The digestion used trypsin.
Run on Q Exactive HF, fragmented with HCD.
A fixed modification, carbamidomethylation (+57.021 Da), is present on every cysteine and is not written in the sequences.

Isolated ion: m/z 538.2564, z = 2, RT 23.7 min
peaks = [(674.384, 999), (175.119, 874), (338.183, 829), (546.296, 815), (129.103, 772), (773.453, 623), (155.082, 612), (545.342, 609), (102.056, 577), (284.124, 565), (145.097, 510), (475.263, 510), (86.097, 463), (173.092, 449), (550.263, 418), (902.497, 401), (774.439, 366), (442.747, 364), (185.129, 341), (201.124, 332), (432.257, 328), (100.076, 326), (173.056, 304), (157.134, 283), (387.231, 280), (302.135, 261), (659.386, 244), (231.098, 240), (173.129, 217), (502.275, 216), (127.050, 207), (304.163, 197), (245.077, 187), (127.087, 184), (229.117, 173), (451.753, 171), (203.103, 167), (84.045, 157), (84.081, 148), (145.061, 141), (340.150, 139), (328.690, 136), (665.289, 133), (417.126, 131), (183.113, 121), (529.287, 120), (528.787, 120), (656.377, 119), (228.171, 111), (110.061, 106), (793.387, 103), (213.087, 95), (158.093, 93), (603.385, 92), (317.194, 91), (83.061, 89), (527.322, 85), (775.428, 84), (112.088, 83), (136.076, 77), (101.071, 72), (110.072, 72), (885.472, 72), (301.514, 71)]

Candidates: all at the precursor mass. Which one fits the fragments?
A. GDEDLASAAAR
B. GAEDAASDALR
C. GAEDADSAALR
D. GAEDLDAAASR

Pick A, GDEDLASAAAR. Matches among the b and y ions: 7 for A, 1 for B, 1 for C and 2 for D.

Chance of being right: 99%
What each peak is: 175.119: y1+ | 317.194: y3+ | 475.263: y5+ | 546.296: y6+ | 659.386: y7+ | 173.056: b2+ | 417.126: b4+ | 158.093: y1-NH3+ | 145.061: a2+ | 84.045: immonium E-H2O | 86.097: immonium L/I | 102.056: immonium E | 112.088: immonium R-NH3
Likely co-fragmented peptide: ALVKDPDYR, 2+, precursor 538.79. Ions: 185.129: b2+ | 338.183: y2+ | 527.322: b5+ | 550.263: y4+ | 665.289: y5+ | 793.387: y6+